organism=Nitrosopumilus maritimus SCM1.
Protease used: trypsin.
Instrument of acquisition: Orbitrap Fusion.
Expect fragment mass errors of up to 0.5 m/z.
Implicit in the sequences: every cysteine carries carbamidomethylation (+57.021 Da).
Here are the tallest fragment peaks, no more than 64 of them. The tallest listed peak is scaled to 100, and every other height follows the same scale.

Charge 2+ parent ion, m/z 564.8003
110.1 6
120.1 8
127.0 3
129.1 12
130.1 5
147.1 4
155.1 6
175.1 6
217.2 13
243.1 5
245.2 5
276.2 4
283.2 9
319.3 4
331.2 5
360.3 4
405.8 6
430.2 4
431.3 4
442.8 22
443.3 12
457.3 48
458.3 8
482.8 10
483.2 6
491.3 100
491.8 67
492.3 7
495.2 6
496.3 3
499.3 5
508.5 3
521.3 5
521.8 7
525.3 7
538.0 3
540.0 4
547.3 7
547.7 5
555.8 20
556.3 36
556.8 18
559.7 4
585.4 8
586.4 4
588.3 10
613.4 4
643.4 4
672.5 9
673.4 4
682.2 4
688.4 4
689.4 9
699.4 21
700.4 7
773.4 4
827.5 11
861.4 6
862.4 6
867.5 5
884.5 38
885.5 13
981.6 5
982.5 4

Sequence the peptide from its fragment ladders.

Taking the precursor at m/z 564.8003 with its charge of 2+, we get a neutral mass of 1127.586 Da.

y ladder from the C-terminus, baseline water + proton = 19.018:
y1 175.1: +156.1 = R
y3 360.3: +185.2 = perhaps A + N, or G + K/Q (order unknown)
y4 457.3: +97.0 = P
y5 585.4: +128.1 = K/Q
y6 699.4: +114.0 = N
y7 827.5: +128.1 = K/Q
y8 884.5: +57.0 = G
y9 981.6: +97.1 = P
From the last y ion to the intact peptide (MH+): 147.0 = F

b-ion series, N-terminus onward, starting at 1.007 (a proton):
b2 245.2: +244.2 = perhaps D + E, or F + P, or L/I + M, or M(+15.99) + P (order unknown)
b4 430.2: +185.0 = perhaps A + N, or G + K/Q (order unknown)
b6 672.5: +242.3 = perhaps E + L/I, or K/Q + N (order unknown)

That gives FPG(K/Q)N(K/Q)P[185.2]R; these steps do not settle the rest.

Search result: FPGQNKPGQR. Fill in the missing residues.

185.2 = GQ (calculated 185.080)
Whole peptide: calculated 1127.584 Da, measured 1127.586.

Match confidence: 0.99
Fragment ions: 175.1 y1; 217.2 a2; 245.2 b2; 360.3 y3; 430.2 b4; 442.8 y8^2; 457.3 y4; 458.3 y4 13C; 491.3 y9^2; 555.8 parent-18^2; 585.4 y5; 586.4 y5 13C; 672.5 b6; 673.4 b6 13C; 699.4 y6; 700.4 y6 13C; 827.5 y7; 867.5 y8-17; 884.5 y8; 885.5 y8 13C; 981.6 y9; 982.5 y9 13C